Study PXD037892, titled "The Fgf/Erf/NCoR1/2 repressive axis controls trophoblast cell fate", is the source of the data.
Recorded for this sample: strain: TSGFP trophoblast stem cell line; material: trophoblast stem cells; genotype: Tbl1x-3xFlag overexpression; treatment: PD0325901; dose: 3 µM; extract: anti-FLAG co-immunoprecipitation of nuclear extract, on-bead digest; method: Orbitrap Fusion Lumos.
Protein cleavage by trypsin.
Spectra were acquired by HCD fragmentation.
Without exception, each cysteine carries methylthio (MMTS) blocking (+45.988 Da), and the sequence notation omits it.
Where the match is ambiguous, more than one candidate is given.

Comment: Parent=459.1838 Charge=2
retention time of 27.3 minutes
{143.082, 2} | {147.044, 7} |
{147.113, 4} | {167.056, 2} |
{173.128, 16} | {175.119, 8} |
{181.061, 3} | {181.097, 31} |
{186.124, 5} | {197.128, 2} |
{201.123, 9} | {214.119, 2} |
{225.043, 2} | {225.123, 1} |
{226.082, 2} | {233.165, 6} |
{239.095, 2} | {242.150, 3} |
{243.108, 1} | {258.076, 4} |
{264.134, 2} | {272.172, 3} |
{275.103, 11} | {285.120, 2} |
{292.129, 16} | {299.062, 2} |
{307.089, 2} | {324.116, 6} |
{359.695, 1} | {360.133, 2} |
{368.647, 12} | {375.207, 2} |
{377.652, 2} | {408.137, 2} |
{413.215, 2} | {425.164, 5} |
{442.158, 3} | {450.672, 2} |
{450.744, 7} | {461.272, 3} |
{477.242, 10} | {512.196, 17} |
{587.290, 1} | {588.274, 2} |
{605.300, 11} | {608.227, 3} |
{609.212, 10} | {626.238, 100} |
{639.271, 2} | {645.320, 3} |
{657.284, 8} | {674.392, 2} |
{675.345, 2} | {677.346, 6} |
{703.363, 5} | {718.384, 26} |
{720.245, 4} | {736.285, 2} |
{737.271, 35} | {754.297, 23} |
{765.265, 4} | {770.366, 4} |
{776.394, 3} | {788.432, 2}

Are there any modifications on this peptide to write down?
No, nothing to report.

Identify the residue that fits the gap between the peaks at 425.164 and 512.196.
The interval measures 87.032 and matches serine (S), residue mass 87.032.

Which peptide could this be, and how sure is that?
YQNSTCR
Reliability: near certain
Could also be: none found

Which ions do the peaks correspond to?
175.12 y1, 243.11 internal QN, 264.13 a2, 275.10 b2-NH3, 292.13 b2, 307.09 y2-NH3, 324.12 y2, 368.65 y6-H2O²⁺, 377.65 y6²⁺, 408.14 y3-NH3, 425.16 y3, 450.67 p-NH3²⁺, 512.20 y4, 608.23 y5-H2O, 609.21 y5-NH3, 626.24 y5, 736.29 y6-H2O, 737.27 y6-NH3, 754.30 y6

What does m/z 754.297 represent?
The peak at m/z 754.297 is the ion y6, which here means the last 6 residues (QNSTCR), charge 1+.

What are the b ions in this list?
b2.